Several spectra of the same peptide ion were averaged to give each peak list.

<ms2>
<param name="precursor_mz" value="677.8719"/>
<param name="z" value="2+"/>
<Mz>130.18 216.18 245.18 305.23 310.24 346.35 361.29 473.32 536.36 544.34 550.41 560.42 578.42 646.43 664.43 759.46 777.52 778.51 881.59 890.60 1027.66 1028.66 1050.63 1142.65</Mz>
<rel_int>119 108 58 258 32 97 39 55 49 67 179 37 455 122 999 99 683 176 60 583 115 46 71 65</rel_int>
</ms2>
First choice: VDLHLLPFDASK
Posterior probability: 90%
Mods: none
Chemical formula: C63H99N15O18
Cleavages seen: 5 of 11
Residues the ladder does not order: V1-L3, P7-D9, A10-K12
Fragment matches:
| m/z | ion |
|---|---|
| 130.18 | y1-NH3 |
| 216.18 | y2-H2O |
| 305.23 | y3 |
| 310.24 | b3-H2O |
| 346.35 | b6^2 |
| 550.41 | a5 |
| 560.42 | b5-H2O |
| 578.42 | b5 |
| 646.43 | y6-H2O |
| 664.43 | y6 |
| 759.46 | y7-H2O |
| 777.52 | y7 |
| 778.51 | y7+i |
| 890.60 | y8 |
| 1027.66 | y9 |
| 1028.66 | y9+i |
| 1050.63 | b9 |

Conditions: Sample organism: Zea mays. The spectra were recorded with HCD fragmentation. Fragment tolerance: 0.5 m/z.